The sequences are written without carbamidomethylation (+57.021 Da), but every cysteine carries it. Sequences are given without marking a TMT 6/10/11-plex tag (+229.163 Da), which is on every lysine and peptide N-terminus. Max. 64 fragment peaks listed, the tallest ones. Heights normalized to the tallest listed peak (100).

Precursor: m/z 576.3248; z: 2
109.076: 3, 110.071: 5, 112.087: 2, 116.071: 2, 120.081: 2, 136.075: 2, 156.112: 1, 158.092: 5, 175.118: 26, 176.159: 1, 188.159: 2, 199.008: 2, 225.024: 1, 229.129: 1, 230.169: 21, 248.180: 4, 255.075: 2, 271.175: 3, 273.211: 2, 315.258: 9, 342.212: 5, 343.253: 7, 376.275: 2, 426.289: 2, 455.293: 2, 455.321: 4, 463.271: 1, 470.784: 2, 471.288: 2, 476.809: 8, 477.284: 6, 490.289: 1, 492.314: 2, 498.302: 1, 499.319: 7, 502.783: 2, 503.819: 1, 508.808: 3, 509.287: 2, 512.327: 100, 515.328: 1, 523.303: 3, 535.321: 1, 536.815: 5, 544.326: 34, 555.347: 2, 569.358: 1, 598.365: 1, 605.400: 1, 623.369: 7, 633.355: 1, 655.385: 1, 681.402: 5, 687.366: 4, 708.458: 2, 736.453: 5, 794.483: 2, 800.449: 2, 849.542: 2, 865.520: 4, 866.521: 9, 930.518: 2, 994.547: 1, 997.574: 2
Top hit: LM[Oxidation]M[Oxidation]NLLR, near certain
Modifications: oxidation on M2 and oxidation on M3
Calculated monoisotopic mass: 1150.6405 Da
Share of listed intensity explained: 34%
Backbone bonds with an ion: 4 of 6
Observed mass: 1150.635 Da
Residues the ladder does not order: N4-L6
Fragment annotation: 175.12 is y1, 515.33 is y4, 343.25 is b1, 490.29 is b2, 158.09 is y1-NH3, 271.18 is y2-NH3, 498.30 is y4-NH3, 598.37 is y5-CH4SO, 426.29 is b2-CH4SO, 687.37 is b4-CH4SO, 800.45 is b5-CH4SO, 315.26 is a1, 544.33 is precursor-CH4SO++, 112.09 is imm. R-NH3, 230.17 is whole tag

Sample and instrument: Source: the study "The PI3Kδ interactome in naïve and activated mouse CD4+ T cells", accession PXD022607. Species sampled: Mus musculus. Recorded for this sample: material: CD4+ T cell blasts; extract: streptavidin affinity purification; mixed: p110δ-AviTag vs control pull-down, unstimulated vs TCR-stimulated. Proteins were cut into peptides with trypsin. Fragmentation was carried out by HCD, with Q Exactive Plus as the instrument.